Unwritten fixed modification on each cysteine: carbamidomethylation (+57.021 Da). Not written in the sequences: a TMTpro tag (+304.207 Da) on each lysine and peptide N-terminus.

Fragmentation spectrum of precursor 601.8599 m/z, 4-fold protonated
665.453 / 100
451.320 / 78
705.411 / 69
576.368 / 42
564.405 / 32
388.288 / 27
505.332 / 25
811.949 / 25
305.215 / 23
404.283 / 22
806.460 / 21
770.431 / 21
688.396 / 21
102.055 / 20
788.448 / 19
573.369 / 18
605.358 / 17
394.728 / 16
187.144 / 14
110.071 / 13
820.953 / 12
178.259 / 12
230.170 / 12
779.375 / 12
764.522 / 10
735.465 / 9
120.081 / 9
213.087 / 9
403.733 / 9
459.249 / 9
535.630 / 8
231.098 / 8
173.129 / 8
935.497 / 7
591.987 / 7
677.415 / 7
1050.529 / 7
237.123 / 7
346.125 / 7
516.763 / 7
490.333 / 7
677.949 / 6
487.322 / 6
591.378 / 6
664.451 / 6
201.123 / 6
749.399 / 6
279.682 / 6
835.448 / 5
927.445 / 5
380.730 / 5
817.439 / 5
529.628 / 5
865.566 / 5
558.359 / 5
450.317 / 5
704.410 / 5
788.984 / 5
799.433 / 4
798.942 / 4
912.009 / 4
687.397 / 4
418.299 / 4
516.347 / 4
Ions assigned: 451.320 [y1], 564.405 [y2], 665.453 [y3], 764.522 [y4], 865.566 [y5], 677.949 [y7²⁺], 735.465 [y8²⁺], 404.283 [b1], 505.332 [b2], 576.368 [b3], 705.411 [b4], 806.460 [b5], 935.497 [b6], 1050.529 [b7], 770.431 [b9²⁺], 820.953 [b10²⁺], 487.322 [b2-H2O], 558.359 [b3-H2O], 687.397 [b4-H2O], 788.448 [b5-H2O], 811.949 [b10-H2O²⁺], 912.009 [b12-H2O²⁺], 677.415 [a4], 173.129 [TV-CO internal], 201.123 [TV internal], 213.087 [ET-H2O internal], 231.098 [ET internal], 346.125 [TEN[Deamidated] internal], 490.333 [GK internal], 573.369 [GKT-H2O internal], 591.378 [GKT internal], 605.358 [N[Deamidated]GK internal], 102.055 [imm(E)], 305.215 [intact tag]
Leading candidate: VTAETEN[Deamidated]GKTVTIK - 0.99
Mods: deamidation on N7
Formula: C87[13C]21H185N19[15N]6O34
Theoretical neutral mass: 2403.4042 Da
Backbone bonds with an ion: 12 of 13
Species: Mus musculus
Stretches of unproven order: G8-K9

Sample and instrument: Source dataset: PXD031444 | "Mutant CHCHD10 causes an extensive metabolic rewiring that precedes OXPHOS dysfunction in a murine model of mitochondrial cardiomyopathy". Taxonomy: Mus musculus. Recorded for this sample: material: heart. The proteins underwent trypsin digestion. Tandem mass spectra were obtained on Orbitrap Fusion Lumos by means of HCD fragmentation.